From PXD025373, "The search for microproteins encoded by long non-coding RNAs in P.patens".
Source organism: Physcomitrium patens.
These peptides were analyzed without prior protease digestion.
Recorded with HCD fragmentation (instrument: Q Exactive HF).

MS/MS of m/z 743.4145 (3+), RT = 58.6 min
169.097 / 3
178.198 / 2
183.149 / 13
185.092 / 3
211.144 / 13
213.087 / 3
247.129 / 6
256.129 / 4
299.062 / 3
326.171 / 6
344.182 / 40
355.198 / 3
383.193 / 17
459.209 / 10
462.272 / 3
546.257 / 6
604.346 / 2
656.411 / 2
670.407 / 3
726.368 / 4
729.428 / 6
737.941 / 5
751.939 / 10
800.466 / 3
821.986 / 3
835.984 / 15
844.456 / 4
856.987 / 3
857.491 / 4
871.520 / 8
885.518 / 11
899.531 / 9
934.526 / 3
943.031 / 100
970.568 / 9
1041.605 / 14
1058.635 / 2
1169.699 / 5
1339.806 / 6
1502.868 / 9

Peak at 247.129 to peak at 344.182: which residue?
The separation is 97.053, consistent with proline (P) at residue mass 97.053.

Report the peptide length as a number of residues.
Residues: 22.

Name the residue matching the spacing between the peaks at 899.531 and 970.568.
The residue mass of alanine (A) is 71.037, which matches the gap of 71.037.

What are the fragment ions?
247.129 y2 +LD; 344.182 y3 +P; 459.209 y4 +D; 726.368 y7 +PAV; 729.428 b7; 899.531 b9 +GL; 970.568 b10 +A; 1041.605 b11 +A; 1169.699 b12 +K; 1339.806 b14 +GI; 670.407 b14^2+; 1502.868 b15 +Y; 751.939 b15^2+; 800.466 b16^2+ +P; 835.984 b17^2+ +A; 885.518 b18^2+ +V; 943.031 b19^2+ +D; 326.171 y3-H2O; 256.129 b3-H2O; 355.198 b4-H2O; 934.526 b19-NH3^2+; 169.097 PA internal; 183.149 PL-CO internal; 185.092 DP-CO internal; 211.144 PL internal; 213.087 DP internal; 383.193 PAVD internal; 462.272 KGIY internal

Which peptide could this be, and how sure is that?
ATTVLSRGLAAKGIYPAVDPLD (confident, 99%)

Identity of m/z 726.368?
m/z 726.368 is identified as y7, representing the last 7 residues (PAVDPLD), charge 1+.